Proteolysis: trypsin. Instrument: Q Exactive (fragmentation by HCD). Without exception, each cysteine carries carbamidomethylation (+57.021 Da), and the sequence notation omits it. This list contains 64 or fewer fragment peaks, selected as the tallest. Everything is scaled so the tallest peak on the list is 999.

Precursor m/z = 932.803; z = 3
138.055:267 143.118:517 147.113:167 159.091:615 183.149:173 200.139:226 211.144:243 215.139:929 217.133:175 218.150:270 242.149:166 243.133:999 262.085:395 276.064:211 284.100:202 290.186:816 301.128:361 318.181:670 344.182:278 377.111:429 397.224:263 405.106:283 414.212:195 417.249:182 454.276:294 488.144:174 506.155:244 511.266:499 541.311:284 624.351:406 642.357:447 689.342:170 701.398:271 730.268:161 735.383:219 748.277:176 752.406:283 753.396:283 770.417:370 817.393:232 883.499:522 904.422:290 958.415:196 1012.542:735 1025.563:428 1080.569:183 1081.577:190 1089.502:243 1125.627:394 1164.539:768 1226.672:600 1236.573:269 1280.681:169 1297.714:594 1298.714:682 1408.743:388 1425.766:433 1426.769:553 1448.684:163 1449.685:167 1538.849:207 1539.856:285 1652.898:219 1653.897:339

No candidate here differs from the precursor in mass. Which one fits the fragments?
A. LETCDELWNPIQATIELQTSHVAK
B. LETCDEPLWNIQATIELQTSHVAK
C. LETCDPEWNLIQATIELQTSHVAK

Choose B, LETCDEPLWNIQATIELQTSHVAK. Matched b and y ions stand at 16 for A, 18 for B and 15 for C.

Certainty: 0.99
What each peak is:
147.113,y1
159.091,imm W
183.149,internal PL-CO
200.139,y2-H2O
211.144,internal PL
215.139,a2
218.150,y2
242.149,internal IQ
243.133,b2
262.085,internal TC
276.064,internal CD
301.128,internal WN
344.182,b3
377.111,internal TCD
397.224,internal PLW
405.106,internal CDE
414.212,internal LWN
454.276,y4
506.155,internal ETCD
511.266,internal PLWN
541.311,y5
624.351,y6-H2O
642.357,y6
730.268,b6-H2O
748.277,b6
752.406,y7-H2O
753.396,y7-NH3
770.417,y7
883.499,y8
958.415,b8
1012.542,y9
1080.569,y19-H2O++
1125.627,y10
1226.672,y11
1280.681,y12-NH3
1297.714,y12
1298.714,y12 isotope
1408.743,y13-NH3
1425.766,y13
1426.769,y13 isotope
1538.849,y14
1539.856,y14 isotope
1652.898,y15
1653.897,y15 isotope